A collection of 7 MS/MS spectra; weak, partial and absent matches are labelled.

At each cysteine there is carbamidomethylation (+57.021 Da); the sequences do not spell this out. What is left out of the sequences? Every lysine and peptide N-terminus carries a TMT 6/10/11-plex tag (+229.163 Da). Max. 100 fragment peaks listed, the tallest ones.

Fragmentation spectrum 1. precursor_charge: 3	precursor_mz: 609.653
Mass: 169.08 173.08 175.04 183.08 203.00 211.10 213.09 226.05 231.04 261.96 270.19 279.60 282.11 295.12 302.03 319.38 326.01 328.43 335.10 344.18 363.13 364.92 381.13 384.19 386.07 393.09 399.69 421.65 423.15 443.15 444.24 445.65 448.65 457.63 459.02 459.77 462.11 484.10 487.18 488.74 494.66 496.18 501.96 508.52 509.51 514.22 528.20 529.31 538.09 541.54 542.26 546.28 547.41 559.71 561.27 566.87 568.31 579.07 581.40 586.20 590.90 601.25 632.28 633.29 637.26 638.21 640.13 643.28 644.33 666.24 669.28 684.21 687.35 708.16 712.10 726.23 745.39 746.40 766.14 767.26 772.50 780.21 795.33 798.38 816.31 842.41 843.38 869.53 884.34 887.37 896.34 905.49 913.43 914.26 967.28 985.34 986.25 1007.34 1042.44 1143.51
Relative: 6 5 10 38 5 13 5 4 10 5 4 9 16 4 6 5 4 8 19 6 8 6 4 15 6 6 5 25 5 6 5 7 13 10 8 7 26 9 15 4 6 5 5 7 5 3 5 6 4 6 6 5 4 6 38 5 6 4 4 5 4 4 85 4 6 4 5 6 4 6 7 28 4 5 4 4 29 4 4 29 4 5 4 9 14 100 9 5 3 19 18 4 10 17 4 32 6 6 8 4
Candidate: SS[Phospho]TVTEAPIAVVTSR (50%); else S[Phospho]STVTEAPIAVVTSR (45%)
Matched peaks, assuming the first: 175.04 [y1], 261.96 [y2], 363.13 [y3], 386.07 [b2-H3PO4], 421.65 [y8++], 457.63 [y9++ or b6++], 462.11 [y4], 484.10 [b2], 487.18 [b3-H3PO4], 561.27 [y5], 586.20 [b4-H3PO4], 632.28 [y6], 633.29 [y6 isotope], 666.24 [b4-H2O], 684.21 [b4], 687.35 [b5-H3PO4], 745.39 [y7], 746.40 [y7 isotope], 767.26 [b5-H2O], 816.31 [b6-H3PO4], 842.41 [y8], 843.38 [y8 isotope], 887.37 [b7-H3PO4], 896.34 [b6-H2O], 913.43 [y9], 914.26 [b6], 985.34 [b7], 986.25 [b7 isotope], 1042.44 [y10], 1143.51 [y11]

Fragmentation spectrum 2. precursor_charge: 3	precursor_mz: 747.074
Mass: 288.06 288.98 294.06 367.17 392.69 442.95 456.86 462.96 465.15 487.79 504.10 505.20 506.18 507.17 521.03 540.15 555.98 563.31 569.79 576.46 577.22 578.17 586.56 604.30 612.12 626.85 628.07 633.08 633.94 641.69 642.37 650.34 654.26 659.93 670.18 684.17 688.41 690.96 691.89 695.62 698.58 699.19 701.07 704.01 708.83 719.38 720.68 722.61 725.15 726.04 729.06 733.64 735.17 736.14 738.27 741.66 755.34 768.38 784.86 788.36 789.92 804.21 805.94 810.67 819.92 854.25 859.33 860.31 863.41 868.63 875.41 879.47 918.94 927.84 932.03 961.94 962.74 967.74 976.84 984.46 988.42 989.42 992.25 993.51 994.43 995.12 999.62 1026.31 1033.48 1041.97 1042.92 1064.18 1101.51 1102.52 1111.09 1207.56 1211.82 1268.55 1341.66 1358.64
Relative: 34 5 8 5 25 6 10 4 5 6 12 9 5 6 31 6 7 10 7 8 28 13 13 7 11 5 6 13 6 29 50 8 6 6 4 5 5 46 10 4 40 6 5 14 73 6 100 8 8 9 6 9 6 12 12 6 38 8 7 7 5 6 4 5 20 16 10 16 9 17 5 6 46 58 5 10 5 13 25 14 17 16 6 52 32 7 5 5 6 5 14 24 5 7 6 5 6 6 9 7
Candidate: KQS[Phospho]QQLELLESELR (99%)
Modifications: phosphorylation on S3
Theoretical neutral mass: 2238.2027 Da
Matched peaks: 288.06 [y2], 392.69 [b3-H3PO4++], 456.86 [b4-H3PO4++], 504.10 [y4], 521.03 [b5-H3PO4++], 577.22 [b6-H3PO4++], 633.08 [y5], 633.94 [y5 isotope], 642.37 [b7-H3PO4++], 690.96 [b7++], 698.58 [b8-H3PO4++], 755.34 [b9-H3PO4++], 819.92 [b10-H3PO4++], 859.33 [y7 or b10-H2O++], 863.41 [b11-H3PO4++], 868.63 [b10++], 927.84 [b12-H3PO4++], 967.74 [b12-H2O++], 976.84 [b12++], 984.46 [b13-H3PO4++], 988.42 [y8], 993.51 [b4-NH3], 994.43 [b4-NH3 isotope], 1101.51 [y9]

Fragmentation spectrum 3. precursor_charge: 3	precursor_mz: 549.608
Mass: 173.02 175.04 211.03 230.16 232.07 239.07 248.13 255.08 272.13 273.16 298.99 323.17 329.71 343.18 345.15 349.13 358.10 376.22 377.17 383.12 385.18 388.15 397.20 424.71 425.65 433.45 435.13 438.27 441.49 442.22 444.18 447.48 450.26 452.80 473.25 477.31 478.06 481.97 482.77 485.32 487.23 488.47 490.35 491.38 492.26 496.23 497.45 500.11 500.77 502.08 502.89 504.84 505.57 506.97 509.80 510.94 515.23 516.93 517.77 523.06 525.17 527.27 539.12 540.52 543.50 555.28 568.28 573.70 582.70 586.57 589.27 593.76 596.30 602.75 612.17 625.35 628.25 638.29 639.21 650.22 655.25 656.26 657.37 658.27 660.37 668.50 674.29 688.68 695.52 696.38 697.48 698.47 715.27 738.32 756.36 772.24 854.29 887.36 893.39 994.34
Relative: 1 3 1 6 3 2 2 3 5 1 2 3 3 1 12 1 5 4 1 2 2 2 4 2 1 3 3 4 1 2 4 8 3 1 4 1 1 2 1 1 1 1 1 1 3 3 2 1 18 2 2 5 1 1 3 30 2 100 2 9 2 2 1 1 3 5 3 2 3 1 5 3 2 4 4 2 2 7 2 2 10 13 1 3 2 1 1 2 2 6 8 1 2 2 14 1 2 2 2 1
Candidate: DPLTHTSNS[Phospho]LPR (50%); else DPLTHTS[Phospho]NSLPR (40%); else DPLTHT[Phospho]SNSLPR (5%)
Matched peaks, assuming the first: 175.04 [y1], 272.13 [y2], 345.15 [b1], 385.18 [y3], 442.22 [b2], 447.48 [y8-H3PO4++ or b6++], 496.23 [y8++], 516.93 [precursor-H3PO4+++], 527.27 [a3], 555.28 [b3], 568.28 [y5-H3PO4], 582.70 [b9-H3PO4++], 638.29 [b4-H2O], 639.21 [b4-H2O isotope], 655.25 [y6-H3PO4], 656.26 [b4], 657.37 [b4 isotope], 756.36 [y7-H3PO4], 854.29 [y7], 893.39 [y8-H3PO4]

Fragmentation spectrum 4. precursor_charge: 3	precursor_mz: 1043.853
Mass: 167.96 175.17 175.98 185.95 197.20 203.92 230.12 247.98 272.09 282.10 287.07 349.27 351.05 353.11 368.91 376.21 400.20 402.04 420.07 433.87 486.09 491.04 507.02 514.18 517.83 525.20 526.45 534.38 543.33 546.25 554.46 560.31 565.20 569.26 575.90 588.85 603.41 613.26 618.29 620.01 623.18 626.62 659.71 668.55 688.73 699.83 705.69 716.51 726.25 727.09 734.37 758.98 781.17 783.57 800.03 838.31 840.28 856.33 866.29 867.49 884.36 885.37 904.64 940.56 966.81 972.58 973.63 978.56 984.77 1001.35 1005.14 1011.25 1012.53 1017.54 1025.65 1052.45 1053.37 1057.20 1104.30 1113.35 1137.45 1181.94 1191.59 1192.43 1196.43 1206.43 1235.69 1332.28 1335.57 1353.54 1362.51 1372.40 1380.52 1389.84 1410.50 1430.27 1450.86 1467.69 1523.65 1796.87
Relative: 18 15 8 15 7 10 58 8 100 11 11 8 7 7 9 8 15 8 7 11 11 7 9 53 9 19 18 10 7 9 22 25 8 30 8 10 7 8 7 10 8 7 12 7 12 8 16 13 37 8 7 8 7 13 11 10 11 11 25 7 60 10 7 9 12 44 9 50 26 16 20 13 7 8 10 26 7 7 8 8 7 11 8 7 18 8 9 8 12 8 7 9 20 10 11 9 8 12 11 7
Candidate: GLNPDGTPALSTLGGFS[Phospho]PASKPSS[Phospho]PR (65%); else GLNPDGTPALS[Phospho]TLGGFSPASKPSS[Phospho]PR (10%); else GLNPDGTPALSTLGGFS[Phospho]PAS[Phospho]KPSSPR (5%); else GLNPDGTPALST[Phospho]LGGFSPASKPSS[Phospho]PR (5%)
Matched peaks, assuming the first: 175.17 [y1], 272.09 [y2], 287.07 [b1], 400.20 [b2], 514.18 [b3], 525.20 [y5-H3PO4], 534.38 [y7++], 569.26 [y9-H3PO4++], 618.29 [y9++], 623.18 [y5], 726.25 [b5], 727.09 [b5 isotope], 734.37 [b13++], 866.29 [b7-H2O], 867.49 [b7-H2O isotope], 884.36 [b7], 885.37 [b7 isotope], 1011.25 [precursor-H3PO4+++], 1052.45 [b9], 1053.37 [b9 isotope], 1235.69 [y9], 1335.57 [b12-H2O], 1353.54 [b12], 1523.65 [b14], 1796.87 [b17-H3PO4]

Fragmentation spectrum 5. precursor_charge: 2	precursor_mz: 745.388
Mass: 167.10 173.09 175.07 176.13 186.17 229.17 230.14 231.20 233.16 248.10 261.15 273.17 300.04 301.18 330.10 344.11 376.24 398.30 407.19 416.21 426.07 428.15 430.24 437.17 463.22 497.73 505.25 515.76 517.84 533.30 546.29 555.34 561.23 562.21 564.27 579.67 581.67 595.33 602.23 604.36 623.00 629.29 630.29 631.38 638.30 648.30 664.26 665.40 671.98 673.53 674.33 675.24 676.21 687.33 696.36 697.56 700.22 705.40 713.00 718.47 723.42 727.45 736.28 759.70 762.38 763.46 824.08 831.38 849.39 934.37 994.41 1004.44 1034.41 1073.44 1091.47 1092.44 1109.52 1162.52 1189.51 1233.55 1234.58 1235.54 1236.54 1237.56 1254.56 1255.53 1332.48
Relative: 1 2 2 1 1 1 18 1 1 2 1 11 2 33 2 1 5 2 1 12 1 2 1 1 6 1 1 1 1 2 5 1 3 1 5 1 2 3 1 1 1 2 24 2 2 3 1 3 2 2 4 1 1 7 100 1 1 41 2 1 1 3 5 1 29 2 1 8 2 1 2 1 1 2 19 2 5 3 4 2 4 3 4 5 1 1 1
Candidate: APYS[Phospho]PTTSK (99%)
Modifications: phosphorylation on S4
Theoretical neutral mass: 1488.7631 Da
Matched peaks: 273.17 [a1], 301.18 [b1], 376.24 [y1], 398.30 [b2], 416.21 [y6-H3PO4++], 463.22 [y2], 561.23 [b3], 562.21 [b3 isotope], 564.27 [y3], 595.33 [y8++], 630.29 [b4-H3PO4], 631.38 [b4-H3PO4 isotope], 648.30 [y4-NH3], 665.40 [y4], 696.36 [precursor-H3PO4++], 727.45 [b5-H3PO4], 736.28 [precursor-H2O++], 762.38 [y5], 763.46 [y5 isotope], 831.38 [y6-H3PO4], 1091.47 [y8-H3PO4], 1189.51 [y8]

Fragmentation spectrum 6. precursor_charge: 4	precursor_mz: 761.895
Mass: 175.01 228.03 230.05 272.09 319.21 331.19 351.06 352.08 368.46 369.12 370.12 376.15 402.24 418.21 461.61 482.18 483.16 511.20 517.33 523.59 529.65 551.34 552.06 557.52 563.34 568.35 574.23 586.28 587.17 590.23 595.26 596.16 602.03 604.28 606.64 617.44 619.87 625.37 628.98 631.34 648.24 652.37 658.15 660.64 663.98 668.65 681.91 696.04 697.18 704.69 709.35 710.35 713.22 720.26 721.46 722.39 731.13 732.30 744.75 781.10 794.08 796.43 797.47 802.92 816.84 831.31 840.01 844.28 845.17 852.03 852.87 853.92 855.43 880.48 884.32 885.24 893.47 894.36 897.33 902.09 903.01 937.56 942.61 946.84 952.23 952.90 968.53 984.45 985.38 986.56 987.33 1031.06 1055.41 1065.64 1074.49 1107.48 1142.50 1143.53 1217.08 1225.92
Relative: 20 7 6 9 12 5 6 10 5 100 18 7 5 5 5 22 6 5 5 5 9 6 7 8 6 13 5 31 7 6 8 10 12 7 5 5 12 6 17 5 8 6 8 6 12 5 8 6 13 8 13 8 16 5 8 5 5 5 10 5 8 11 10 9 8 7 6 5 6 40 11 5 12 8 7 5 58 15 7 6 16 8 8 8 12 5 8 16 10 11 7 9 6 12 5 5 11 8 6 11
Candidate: TVSSPPTSPRPGS[Phospho]AATVSASTSNIIPPR (40%); else TVSSPPTS[Phospho]PRPGSAATVSASTSNIIPPR (35%); else TVSS[Phospho]PPTSPRPGSAATVSASTSNIIPPR (15%); else TVSSPPT[Phospho]SPRPGSAATVSASTSNIIPPR (5%)
Matched peaks, assuming the first: 175.01 [y1], 272.09 [y2], 331.19 [b1], 352.08 [y3-NH3], 369.12 [y3], 370.12 [y3 isotope], 402.24 [a2], 482.18 [y4], 483.16 [y4 isotope], 517.33 [b3], 586.28 [b4-H2O], 587.17 [b4-H2O isotope], 595.26 [y5], 604.28 [b4], 709.35 [y6], 710.35 [y6 isotope], 796.43 [y7], 802.92 [b15-H3PO4++], 816.84 [b14++], 852.03 [b15++], 893.47 [b16-H2O++], 897.33 [y8], 952.23 [b17++], 968.53 [b8-H2O], 984.45 [y9], 985.38 [y9 isotope], 986.56 [b18-H2O++ or b8], 1031.06 [b19++], 1074.49 [b20++], 1142.50 [y11], 1143.53 [y11 isotope], 1225.92 [b23++]

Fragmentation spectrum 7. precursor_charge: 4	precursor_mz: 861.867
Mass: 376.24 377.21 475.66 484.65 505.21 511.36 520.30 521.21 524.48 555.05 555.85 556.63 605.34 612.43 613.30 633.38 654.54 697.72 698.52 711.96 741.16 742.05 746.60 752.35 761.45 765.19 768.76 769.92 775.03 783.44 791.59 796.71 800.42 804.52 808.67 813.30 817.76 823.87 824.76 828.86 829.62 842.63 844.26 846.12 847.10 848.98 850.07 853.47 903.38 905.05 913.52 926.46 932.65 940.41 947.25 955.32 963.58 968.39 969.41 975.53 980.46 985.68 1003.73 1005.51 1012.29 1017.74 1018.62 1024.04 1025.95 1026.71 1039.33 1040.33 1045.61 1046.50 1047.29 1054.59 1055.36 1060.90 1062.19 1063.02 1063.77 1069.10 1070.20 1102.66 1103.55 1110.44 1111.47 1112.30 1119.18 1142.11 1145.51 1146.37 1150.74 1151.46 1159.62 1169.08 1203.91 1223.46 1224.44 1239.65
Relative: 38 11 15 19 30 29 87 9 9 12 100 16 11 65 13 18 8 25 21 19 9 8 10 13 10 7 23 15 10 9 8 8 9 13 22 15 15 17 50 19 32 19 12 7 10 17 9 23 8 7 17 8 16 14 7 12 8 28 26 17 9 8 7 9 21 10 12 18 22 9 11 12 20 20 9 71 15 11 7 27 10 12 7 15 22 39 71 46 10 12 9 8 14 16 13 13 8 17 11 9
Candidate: VEM[Oxidation]M[Oxidation]SEAALNGNGDDLNNYDS[Phospho]DDQEK (98%)
Modifications: oxidation on M3, oxidation on M4 and phosphorylation on S21
Theoretical neutral mass: 3443.4424 Da
Matched peaks: 376.24 [y1], 377.21 [y1 isotope], 505.21 [y2], 520.30 [b7++], 555.85 [b8++], 605.34 [b3], 612.43 [b9++], 633.38 [y3], 752.35 [b4], 783.44 [b13++], 940.41 [y13++ or a6], 968.39 [b6], 1025.95 [y15++], 1039.33 [b7], 1054.59 [y16++], 1069.10 [b18++], 1110.44 [b8], 1111.47 [y17++], 1145.51 [y7], 1146.37 [y7 isotope], 1150.74 [b19++], 1203.91 [y19++], 1223.46 [b9], 1224.44 [b9 isotope]

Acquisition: In terms of species, the sample is from Homo sapiens. What were the spectra measured on? Orbitrap Fusion. Fragment m/z values are accurate only to about 0.5.